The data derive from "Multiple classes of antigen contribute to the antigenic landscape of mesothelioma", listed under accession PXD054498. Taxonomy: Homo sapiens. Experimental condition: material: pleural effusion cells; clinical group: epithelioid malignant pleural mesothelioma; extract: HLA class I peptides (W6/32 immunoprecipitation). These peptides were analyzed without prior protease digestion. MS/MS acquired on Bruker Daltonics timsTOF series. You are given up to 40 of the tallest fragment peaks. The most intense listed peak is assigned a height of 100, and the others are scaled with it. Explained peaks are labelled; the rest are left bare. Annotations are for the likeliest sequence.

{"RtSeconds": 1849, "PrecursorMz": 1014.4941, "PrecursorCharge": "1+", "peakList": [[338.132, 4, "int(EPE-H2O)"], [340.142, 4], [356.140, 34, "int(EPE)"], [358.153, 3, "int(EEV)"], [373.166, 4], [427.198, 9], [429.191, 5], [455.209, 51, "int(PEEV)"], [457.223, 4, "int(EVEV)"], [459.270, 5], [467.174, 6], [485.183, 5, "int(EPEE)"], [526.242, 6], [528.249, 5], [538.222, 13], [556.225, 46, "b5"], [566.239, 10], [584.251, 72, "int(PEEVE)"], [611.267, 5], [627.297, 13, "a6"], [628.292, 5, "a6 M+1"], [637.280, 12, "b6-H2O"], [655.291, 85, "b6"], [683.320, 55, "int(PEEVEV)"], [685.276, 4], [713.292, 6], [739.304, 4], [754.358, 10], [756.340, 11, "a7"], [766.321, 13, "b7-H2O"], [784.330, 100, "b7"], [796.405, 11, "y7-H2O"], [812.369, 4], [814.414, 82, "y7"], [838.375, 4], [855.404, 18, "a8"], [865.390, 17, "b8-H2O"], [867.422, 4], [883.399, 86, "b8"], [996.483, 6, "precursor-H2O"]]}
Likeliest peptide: AEPEEVEVL
Match probability: 70%
Alternative assignments: EAPEEVEVL, probability 30%
The fragments do not clearly separate these candidates.